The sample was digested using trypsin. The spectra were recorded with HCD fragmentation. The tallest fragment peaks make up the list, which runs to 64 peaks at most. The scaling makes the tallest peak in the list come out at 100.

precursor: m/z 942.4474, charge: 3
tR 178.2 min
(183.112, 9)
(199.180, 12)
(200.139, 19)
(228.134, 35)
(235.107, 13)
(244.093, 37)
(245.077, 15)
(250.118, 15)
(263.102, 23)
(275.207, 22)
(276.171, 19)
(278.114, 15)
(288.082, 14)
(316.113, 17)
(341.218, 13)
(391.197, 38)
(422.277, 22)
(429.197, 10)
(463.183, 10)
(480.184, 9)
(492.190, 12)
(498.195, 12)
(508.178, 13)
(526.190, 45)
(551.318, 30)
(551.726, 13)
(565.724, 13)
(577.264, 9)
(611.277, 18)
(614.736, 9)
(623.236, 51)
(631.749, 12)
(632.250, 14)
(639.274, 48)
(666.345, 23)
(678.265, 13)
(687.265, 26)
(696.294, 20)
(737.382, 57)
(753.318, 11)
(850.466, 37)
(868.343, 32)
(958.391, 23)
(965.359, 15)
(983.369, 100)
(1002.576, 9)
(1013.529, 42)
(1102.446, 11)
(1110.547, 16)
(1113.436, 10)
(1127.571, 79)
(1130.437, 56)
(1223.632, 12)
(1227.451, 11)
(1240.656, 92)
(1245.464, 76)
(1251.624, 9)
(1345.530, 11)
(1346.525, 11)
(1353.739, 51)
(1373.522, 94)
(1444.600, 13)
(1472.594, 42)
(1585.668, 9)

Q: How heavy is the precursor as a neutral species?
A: 2824.320 Da. Working: subtract the proton mass 1.00728 from the m/z, then multiply by 3.

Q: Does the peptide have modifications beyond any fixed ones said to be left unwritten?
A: None.

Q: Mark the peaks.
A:
y2 +KK	275.207
y3 +F	422.277
y4 +E	551.318
y5 +D	666.345
y6 +A	737.382
y7 +L	850.466
y8 +Y	1013.529
y9 +N	1127.571
y10 +I	1240.656
y11 +I	1353.739
b3 +DGD	288.082
b5 +TH	526.190
b6 +L	639.274
b7 +G	696.294
b8 +G	753.318
b9 +D	868.343
b10 +D	983.369
b10++	492.190
b11 +F	1130.437
b11++	565.724
b12 +D	1245.464
b12++	623.236
b13 +Q	1373.522
b13++	687.265
b14 +V	1472.594
b15 +I	1585.668
y9-NH3	1110.547
y10-NH3	1223.632
b5-H2O	508.178
b10-H2O	965.359
b12-H2O	1227.451
b13-H2O++	678.265
a5	498.195
a6	611.277
a11	1102.446
a13	1345.530
a14	1444.600
QV-CO internal	200.139
QV internal	228.134
DF-CO internal	235.107
DQ internal	244.093
DE internal	245.077
NY-CO internal	250.118
DF internal	263.102
FK internal	276.171
NY internal	278.114
ADE internal	316.113
QVI internal	341.218
INY internal	391.197
LADE internal	429.197
ADEF internal	463.183
a13 iso1	1346.525

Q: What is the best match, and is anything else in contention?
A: DGDTHLGGDDFDQVIINYLADEFKK - confident

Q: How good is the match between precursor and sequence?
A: The theoretical value, m/z 942.4470, yields a relative error of +0.4 ppm.

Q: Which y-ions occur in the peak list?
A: y2, y3, y4, y5, y6, y7, y8, y9, y10 and y11.

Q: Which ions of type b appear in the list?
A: b3, b5, b6, b7, b8, b9, b10, b11, b12, b13, b14 and b15.

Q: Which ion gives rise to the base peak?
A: Peak at m/z 983.369, assigned b10: the first 10 residues (DGDTHLGGDD), charge 1+.